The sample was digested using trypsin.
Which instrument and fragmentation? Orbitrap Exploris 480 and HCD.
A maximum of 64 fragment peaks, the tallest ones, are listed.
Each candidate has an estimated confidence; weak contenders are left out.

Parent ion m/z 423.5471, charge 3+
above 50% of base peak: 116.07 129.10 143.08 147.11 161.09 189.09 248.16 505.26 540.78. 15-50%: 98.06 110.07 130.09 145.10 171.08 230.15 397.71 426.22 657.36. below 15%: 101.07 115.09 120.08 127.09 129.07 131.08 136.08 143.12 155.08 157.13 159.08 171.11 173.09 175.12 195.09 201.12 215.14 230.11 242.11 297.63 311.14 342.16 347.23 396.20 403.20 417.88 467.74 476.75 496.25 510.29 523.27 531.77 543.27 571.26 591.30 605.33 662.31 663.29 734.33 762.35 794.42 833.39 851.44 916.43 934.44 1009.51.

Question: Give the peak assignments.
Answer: 101.07 is AG-CO internal | 110.07 is imm(H) | 116.07 is y2-NH3++ | 120.08 is imm(F) | 129.07 is AG internal | 129.10 is y1-H2O | 130.09 is y1-NH3 | 131.08 is GT-CO internal | 136.08 is imm(Y) | 145.10 is TA-CO internal | 147.11 is y1 | 155.08 is TA-H2O internal | 159.08 is GT internal | 161.09 is a2 | 171.08 is b2-H2O | 173.09 is TA internal | 189.09 is b2 | 195.09 is GH internal | 201.12 is VT internal | 230.11 is TAG internal | 230.15 is y2-H2O | 242.11 is b3-H2O | 248.16 is y2 | 297.63 is b7-H2O++ | 311.14 is FY internal | 342.16 is GHF internal | 347.23 is y3 | 397.71 is y6++ | 426.22 is y7++ | 467.74 is y8-H2O++ | 476.75 is y8++ | 496.25 is y9-H2O++ | 505.26 is y9++ | 510.29 is y4 | 531.77 is y10-H2O++ | 540.78 is y10++ | 591.30 is y11++ | 657.36 is y5 | 794.42 is y6 | 851.44 is y7 | 1009.51 is y9

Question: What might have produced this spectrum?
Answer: STAGTGHFYVTK [secure]

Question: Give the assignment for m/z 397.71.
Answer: m/z 397.71 is assigned as y6++, that is, the last 6 residues (HFYVTK), charge 2+.